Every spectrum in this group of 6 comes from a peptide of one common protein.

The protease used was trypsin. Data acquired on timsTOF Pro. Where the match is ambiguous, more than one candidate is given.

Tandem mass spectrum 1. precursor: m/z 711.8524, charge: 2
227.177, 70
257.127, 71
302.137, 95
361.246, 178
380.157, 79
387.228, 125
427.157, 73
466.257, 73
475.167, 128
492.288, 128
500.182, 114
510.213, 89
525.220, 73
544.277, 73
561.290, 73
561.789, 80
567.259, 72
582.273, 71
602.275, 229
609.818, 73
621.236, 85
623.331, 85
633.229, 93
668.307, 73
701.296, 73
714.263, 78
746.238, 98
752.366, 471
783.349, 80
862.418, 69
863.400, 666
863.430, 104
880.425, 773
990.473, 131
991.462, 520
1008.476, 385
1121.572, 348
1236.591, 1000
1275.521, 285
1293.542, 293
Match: SVDLQQEMMTLK, probability 0.99
Assignments: 257.13 [internal QQ], 302.14 [b3], 361.25 [y3], 492.29 [y4], 561.29 [y9++], 561.79 [y9++ M+1], 623.33 [y5], 752.37 [y6], 783.35 [b7-NH3], 862.42 [y7-H2O], 863.40 [y7-NH3], 880.43 [y7], 990.47 [y8-H2O], 991.46 [y8-NH3], 1008.48 [y8], 1121.57 [y9], 1236.59 [y10]

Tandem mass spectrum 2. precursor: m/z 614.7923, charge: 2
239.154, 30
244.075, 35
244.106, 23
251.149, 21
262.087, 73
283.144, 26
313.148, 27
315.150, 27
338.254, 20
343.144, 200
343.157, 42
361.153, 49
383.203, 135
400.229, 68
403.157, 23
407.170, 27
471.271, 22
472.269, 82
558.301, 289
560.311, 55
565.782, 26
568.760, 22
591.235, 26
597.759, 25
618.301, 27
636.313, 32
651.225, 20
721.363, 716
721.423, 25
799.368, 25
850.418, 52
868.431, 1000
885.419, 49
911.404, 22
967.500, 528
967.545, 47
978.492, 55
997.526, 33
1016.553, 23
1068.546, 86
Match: C(cam)TVFYSAPQR, probability 0.99
Assignments: 244.08 [b2-H2O], 262.09 [b2], 343.14 [b3-H2O], 361.15 [b3], 383.20 [y3-NH3], 400.23 [y3], 471.27 [y4], 558.30 [y5], 721.36 [y6], 850.42 [y7-H2O], 868.43 [y7], 967.50 [y8], 1068.55 [y9]

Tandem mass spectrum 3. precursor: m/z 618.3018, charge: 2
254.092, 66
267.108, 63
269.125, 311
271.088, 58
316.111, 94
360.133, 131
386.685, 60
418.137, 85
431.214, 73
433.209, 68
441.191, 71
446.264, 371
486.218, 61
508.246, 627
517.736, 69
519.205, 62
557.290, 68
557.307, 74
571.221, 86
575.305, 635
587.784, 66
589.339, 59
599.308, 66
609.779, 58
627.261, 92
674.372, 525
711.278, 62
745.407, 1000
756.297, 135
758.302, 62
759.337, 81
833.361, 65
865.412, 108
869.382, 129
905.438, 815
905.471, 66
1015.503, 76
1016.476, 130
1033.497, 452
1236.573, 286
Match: TTQC(cam)AVEGEIK, probability 0.99
Assignments: 360.13 [internal QC(cam)A], 446.26 [y4], 508.25 [y9-H2O++], 557.29 [y5-H2O], 575.31 [y5], 609.78 [precursor-NH3++], 674.37 [y6], 745.41 [y7], 905.44 [y8], 1016.48 [y9-NH3], 1033.50 [y9]

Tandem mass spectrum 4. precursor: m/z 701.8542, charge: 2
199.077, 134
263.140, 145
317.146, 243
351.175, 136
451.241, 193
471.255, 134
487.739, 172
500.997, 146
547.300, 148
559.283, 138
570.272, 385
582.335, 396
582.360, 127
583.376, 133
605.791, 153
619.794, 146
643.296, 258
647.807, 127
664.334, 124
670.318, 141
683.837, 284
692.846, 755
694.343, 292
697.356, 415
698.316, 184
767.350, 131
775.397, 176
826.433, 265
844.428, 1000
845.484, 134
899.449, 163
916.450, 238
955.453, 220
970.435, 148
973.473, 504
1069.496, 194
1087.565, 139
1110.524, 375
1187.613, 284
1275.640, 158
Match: QSTLEFDLHGQK, probability 0.99
Assignments: 317.15 [b3], 451.24 [y4-H2O], 559.28 [b5], 582.34 [y5], 619.79 [b11-H2O++], 692.85 [precursor-H2O++], 697.36 [y6], 826.43 [y7-H2O], 844.43 [y7], 916.45 [b8-H2O], 955.45 [y8-H2O], 973.47 [y8], 1110.52 [b10-H2O], 1187.61 [y10]

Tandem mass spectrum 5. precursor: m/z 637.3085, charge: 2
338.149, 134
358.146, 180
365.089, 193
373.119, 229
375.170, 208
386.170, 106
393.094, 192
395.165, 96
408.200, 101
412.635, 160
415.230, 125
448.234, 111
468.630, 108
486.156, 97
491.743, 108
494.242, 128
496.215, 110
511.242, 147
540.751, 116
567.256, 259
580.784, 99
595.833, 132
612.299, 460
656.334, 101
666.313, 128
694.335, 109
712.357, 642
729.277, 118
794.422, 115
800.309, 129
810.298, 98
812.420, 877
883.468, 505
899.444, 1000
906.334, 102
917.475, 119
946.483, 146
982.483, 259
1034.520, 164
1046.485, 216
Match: NLM(ox)STVTSNYK, probability 0.99
Assignments: 358.15 [b3-NH3], 375.17 [b3], 612.30 [y5], 694.34 [y6-NH3], 812.42 [y7], 899.44 [y8], 982.48 [y9-CH4SO], 1046.49 [y9]

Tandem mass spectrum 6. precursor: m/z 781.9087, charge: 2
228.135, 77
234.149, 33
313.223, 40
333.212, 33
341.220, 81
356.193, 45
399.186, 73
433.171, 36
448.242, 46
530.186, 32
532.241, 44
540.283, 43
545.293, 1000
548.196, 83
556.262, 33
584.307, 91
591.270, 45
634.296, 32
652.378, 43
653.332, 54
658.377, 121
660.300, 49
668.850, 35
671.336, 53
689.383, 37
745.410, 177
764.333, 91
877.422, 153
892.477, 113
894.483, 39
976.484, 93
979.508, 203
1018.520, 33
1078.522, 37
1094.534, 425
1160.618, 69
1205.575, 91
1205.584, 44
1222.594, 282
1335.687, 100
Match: GGILQDSFSIPDVSK, probability 0.99
Assignments: 228.14 [b3], 234.15 [y2], 313.22 [a4], 333.21 [y3], 341.22 [b4], 399.19 [internal PDVS], 448.24 [y4], 545.29 [y5], 584.31 [b6], 653.33 [b7-H2O], 658.38 [y6], 671.34 [b7], 745.41 [y7], 892.48 [y8], 979.51 [y9], 1018.52 [b10], 1094.53 [y10], 1205.58 [y11-NH3], 1222.59 [y11], 1335.69 [y12]

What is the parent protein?
Complement C4B (Chido/Rodgers blood group) (c4b, A0A8D0CMF4, Sander lucioperca).